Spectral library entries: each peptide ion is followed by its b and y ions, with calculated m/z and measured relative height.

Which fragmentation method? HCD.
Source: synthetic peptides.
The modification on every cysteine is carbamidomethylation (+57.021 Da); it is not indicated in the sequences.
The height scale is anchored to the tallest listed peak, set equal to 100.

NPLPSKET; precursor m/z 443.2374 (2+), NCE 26
120.066/6 <y1>
212.103/18 <b2>
281.148/10 <y5++>
325.187/38 <b3>
377.203/6 <y3>
386.216/21 <y7++>
561.288/100 <y5>
674.372/14 <y6>
766.409/4 <b7>

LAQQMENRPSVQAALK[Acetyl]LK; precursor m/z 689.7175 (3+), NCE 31
147.113/11 <y1>
185.128/19 <b2>
260.197/15 <y2>
313.187/14 <b3>
430.302/13 <y3>
441.246/3 <b4>
543.386/8 <y4>
614.424/13 <y5>
626.890/9 <y11++>
683.912/34 <y12++>
685.461/18 <y6>
748.433/61 <y13++>
813.519/8 <y7>
813.953/100 <y14++>
877.983/80 <y15++>
942.012/41 <y16++>
977.531/33 <y17++>
1096.672/9 <y10>
1453.722/3 <b13>

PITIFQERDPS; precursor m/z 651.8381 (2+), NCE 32
203.103/9 <y2>
211.144/37 <b2>
312.192/38 <b3>
318.130/1 <y3>
425.276/6 <b4>
439.704/2 <y7++>
474.231/9 <y4>
550.790/3 <b9++>
572.344/1 <b5>
603.273/11 <y5>
731.332/22 <y6>
878.400/75 <y7>
985.547/2 <b8>
991.484/32 <y8>
1092.532/100 <y9>
1100.573/6 <b9>
1205.616/11 <y10>

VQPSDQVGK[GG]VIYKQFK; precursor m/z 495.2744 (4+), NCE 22
228.134/14 <b2>
441.931/2 <y10+++>
527.246/2 <b5>
584.321/100 <y14+++>
612.859/20 <y9++>
655.305/5 <b6>
662.393/8 <y10++>
783.936/2 <y12++>
827.452/3 <y13++>

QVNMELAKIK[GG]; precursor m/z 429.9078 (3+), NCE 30
228.134/29 <b2>
251.671/2 <y3++>
261.156/59 <y1>
287.190/2 <y4++>
342.177/45 <b3>
343.732/6 <y5++>
374.240/57 <y2>
473.218/25 <b4>
473.773/12 <y7++>
502.335/49 <y3>
514.284/5 <b9++>
573.372/100 <y4>
602.260/23 <b5>
686.456/57 <y5>
715.344/3 <b6>
815.499/26 <y6>
946.539/20 <y7>

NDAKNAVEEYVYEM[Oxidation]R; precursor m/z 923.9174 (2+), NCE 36
175.119/21 <y1>
230.077/100 <b2>
301.114/57 <b3>
322.154/13 <y2>
429.209/10 <b4>
451.197/5 <y3>
543.252/23 <b5>
713.329/11 <y5>
842.400/1 <b8>
876.392/11 <y6>
1005.435/9 <y7>
1134.477/22 <y8>
1233.546/13 <y9>
1304.583/10 <y10>
1418.626/10 <y11>

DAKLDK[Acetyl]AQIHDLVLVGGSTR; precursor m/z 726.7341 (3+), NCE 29
175.119/3 <y1>
187.071/3 <b2>
315.166/11 <b3>
392.714/2 <b7++>
420.220/11 <y4>
428.250/26 <b4>
456.743/3 <b8++>
477.242/64 <y5>
543.277/12 <b5>
576.310/61 <y6>
577.320/47 <y11++>
581.814/28 <b10++>
633.862/3 <y12++>
639.328/77 <b11++>
689.394/95 <y7>
695.870/43 <b12++>
697.891/6 <y13++>
713.383/11 <b6>
733.410/19 <y14++>
745.404/46 <b13++>
784.420/9 <b7>
788.462/55 <y8>
801.946/22 <b14++>
818.462/35 <y15++>
851.480/10 <b15++>
875.976/69 <y16++>
901.547/42 <y9>
912.479/13 <b8>
932.518/100 <y17++>
996.565/12 <y18++>
1016.573/50 <y10>
1025.563/17 <b9>
1153.632/32 <y11>
1266.716/9 <y12>
1394.775/2 <y13>
1465.812/3 <y14>

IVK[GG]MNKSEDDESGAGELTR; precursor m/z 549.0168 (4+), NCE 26
175.119/7 <y1>
195.129/2 <y3++>
213.160/11 <b2>
259.650/1 <y4++>
276.167/19 <y2>
288.161/6 <y5++>
323.680/7 <y6++>
352.190/3 <y7++>
389.251/55 <y3>
395.706/6 <y8++>
425.540/1 <b10+++>
455.298/6 <b3>
468.554/2 <b11+++>
497.565/1 <b12+++>
516.572/1 <b13+++>
518.293/22 <y4>
540.251/7 <b14+++>
575.315/100 <y5>
580.292/3 <b9++>
586.338/2 <b4>
637.806/16 <b10++>
639.776/3 <y12++>
646.352/15 <y6>
702.327/18 <b11++>
703.373/21 <y7>
745.843/12 <b12++>
774.354/46 <b13++>
790.405/7 <y8>
809.872/10 <b14++>
838.383/10 <b15++>
902.905/5 <b16++>
1044.551/2 <b8>

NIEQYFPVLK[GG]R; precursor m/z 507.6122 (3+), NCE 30
175.119/9 <y1>
228.134/13 <b2>
265.674/2 <y3++>
357.177/5 <b3>
363.735/33 <y5++>
417.257/7 <y2>
437.269/3 <y6++>
485.235/15 <b4>
530.341/32 <y3>
629.409/16 <y4>
648.299/19 <b5>
726.462/100 <y5>
795.367/6 <b6>
873.531/8 <y6>
1036.594/7 <y7>

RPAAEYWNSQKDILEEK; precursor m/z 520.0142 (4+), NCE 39
147.113/57 <y1>
254.161/23 <b2>
263.143/2 <b5++>
276.155/33 <y2>
325.198/47 <b3>
396.235/68 <b4>
405.198/16 <y3>
437.748/1 <y7++>
518.282/22 <y4>
525.278/100 <b5>
545.293/8 <y9++>
602.314/15 <y10++>
631.366/11 <y5>
688.341/29 <b6>
695.354/7 <y11++>
723.842/5 <b12++>
746.393/15 <y6>
776.886/3 <y12++>
874.488/11 <y7>
1089.579/5 <y9>
1203.622/4 <y10>
1552.764/1 <y12>

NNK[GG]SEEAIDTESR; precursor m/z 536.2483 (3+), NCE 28
175.119/2 <y1>
229.093/4 <b2>
246.624/2 <y4++>
262.151/8 <y2>
304.138/2 <y5++>
360.680/6 <y6++>
391.194/8 <y3>
408.678/4 <b6++>
444.196/7 <b7++>
471.231/5 <b3>
492.241/28 <y4>
607.268/100 <y5>
687.306/3 <b5>
720.352/26 <y6>
791.389/11 <y7>
816.348/7 <b6>
887.385/29 <b7>
920.432/3 <y8>
1000.469/1 <b8>